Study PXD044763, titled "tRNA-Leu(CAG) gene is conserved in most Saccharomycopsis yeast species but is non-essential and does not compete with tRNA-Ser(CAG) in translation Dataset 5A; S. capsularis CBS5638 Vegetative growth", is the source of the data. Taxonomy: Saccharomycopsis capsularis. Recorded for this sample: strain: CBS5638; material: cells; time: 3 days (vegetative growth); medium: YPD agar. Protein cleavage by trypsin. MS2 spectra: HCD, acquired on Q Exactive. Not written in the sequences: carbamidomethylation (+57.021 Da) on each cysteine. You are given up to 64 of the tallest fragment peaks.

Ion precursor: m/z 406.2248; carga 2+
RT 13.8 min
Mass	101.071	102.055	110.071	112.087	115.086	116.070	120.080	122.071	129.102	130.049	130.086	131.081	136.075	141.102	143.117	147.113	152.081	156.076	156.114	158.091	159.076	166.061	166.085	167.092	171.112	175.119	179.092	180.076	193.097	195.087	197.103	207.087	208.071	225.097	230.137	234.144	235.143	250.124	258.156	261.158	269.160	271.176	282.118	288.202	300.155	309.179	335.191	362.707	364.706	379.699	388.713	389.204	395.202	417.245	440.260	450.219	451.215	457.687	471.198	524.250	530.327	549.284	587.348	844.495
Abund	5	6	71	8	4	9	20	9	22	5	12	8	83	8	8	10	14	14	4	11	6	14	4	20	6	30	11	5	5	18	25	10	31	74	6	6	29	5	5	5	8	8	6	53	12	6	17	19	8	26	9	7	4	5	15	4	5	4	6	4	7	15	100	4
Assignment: SHGIEIR
Chance of being right: 99%
Could also be: none in contention
Mods: none | Calculated monoisotopic mass: 810.4348 Da | Intensity explained: 51% | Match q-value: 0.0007 | Neutral mass: 810.435 Da
Fragment matches: 587.348 (y5); 225.097 (b2); 110.071 (imm(H)); 288.202 (y2); 175.119 (y1); 197.103 (a2); 167.092 (HG-CO internal); 362.707 (y6++); 195.087 (HG internal); 300.155 (GIE internal); 158.091 (y1-NH3); 207.087 (b2-H2O); 271.176 (y2-NH3); 143.117 (GI-CO internal); 112.087 (imm(R-NH3)); 530.327 (y4); 282.118 (b3); 171.112 (GI internal); 102.055 (imm(E)); 417.245 (y3); 395.202 (b4); 524.250 (b5)